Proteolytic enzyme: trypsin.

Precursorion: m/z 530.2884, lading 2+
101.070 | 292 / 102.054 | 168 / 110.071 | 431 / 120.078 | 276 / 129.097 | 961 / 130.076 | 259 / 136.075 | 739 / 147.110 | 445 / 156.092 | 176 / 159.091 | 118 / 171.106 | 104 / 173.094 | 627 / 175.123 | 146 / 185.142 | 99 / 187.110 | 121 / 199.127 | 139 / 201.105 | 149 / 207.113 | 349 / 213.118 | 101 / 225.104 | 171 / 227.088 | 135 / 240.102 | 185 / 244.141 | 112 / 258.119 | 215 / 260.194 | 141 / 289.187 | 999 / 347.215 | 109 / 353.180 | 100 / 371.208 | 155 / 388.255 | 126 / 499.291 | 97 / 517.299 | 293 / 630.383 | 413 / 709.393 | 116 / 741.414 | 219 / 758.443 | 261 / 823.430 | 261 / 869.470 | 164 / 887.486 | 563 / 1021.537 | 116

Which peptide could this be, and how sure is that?
TAEQLEQLK
Probability: 0.99

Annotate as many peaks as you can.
[(173.09, "b2"), (887.49, "y7"), (147.11, "y1"), (630.38, "y5"), (517.30, "y4"), (101.07, "Q immonium"), (758.44, "y6"), (741.41, "y6-NH3"), (102.05, "E immonium"), (869.47, "y7-H2O"), (371.21, "y6-NH3++"), (260.19, "y2"), (388.26, "y3"), (499.29, "y4-H2O")]

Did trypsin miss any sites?
Zero.

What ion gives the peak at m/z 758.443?
The ion at m/z 758.443 is y6, corresponding to the last 6 residues (QLEQLK), charge 1+.

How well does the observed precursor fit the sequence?
The calculated m/z is 530.2877, so the error is +1.4 ppm.